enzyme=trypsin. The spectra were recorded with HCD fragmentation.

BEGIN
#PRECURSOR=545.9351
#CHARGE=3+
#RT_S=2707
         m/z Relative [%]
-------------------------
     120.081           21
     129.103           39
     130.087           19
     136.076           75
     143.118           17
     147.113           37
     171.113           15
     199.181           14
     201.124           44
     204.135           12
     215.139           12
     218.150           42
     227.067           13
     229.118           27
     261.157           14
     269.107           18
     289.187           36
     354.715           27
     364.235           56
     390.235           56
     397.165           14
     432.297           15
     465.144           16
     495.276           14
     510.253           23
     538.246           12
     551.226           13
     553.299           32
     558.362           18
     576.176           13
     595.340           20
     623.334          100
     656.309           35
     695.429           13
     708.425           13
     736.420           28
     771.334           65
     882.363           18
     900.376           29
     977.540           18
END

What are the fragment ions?
mz,ion
147.113,y1
218.150,y2
289.187,y3
390.235,y4
553.299,y5
656.309,y6
771.334,y7
900.376,y8
364.235,b3
495.276,b4
623.334,b6
736.420,b7
129.103,y1-H2O
130.087,y1-NH3
201.124,y2-NH3
882.363,y8-H2O
199.181,a2
595.340,a6
708.425,a7
143.118,int. GI-CO
171.113,int. GI
269.107,int. HM
397.165,int. HMAG
136.076,imm(Y)

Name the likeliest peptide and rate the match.
  LLHMAGIEDCYTAAK: 0.99

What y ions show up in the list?
y1, y2, y3, y4, y5, y6, y7 and y8.

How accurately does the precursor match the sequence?
The deviation from the calculated m/z of 545.9338 is +2.3 ppm.

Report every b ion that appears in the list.
b3, b4, b6 and b7.

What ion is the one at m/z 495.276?
Peak m/z 495.276 -> b4: the first 4 residues (LLHM), charge 1+.